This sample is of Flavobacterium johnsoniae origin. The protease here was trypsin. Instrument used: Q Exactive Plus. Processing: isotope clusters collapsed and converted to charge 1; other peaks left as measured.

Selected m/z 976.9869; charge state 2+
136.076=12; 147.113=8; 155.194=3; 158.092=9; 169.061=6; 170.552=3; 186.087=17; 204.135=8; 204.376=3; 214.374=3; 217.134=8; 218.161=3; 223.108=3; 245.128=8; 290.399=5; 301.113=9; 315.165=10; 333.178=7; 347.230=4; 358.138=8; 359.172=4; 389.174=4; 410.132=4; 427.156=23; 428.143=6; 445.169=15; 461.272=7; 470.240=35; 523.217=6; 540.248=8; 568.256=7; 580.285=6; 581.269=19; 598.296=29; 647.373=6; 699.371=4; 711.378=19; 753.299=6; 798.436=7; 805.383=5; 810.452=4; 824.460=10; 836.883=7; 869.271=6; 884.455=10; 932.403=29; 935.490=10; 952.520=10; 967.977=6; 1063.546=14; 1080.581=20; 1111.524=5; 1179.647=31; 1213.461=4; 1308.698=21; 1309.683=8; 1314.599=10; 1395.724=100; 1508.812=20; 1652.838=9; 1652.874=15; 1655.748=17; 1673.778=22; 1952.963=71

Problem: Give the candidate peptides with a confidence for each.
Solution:
- NADGSISEVQQLIQHEGK [0.99]

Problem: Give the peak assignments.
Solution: 147.113 (y1+); 158.092 (a2+); 169.061 (b2-NH3+); 186.087 (b2+); 204.135 (y2+); 301.113 (b3+); 315.165 (y3-H2O+); 333.178 (y3+); 358.138 (b4+); 427.156 (b5-H2O+); 428.143 (b5-NH3+); 445.169 (b5+); 470.240 (y4+); 540.248 (b6-H2O+); 580.285 (y5-H2O+); 581.269 (y5-NH3+); 598.296 (y5+); 711.378 (y6+); 798.436 (y14++); 824.460 (y7+); 884.455 (y16++); 935.490 (y8-NH3+); 952.520 (y8+); 967.977 (prec-H2O++); 1063.546 (y9-NH3+); 1080.581 (y9+); 1111.524 (b11-H2O+); 1179.647 (y10+); 1308.698 (y11+); 1395.724 (y12+); 1508.812 (y13+); 1652.874 (y15+); 1952.963 (prec+)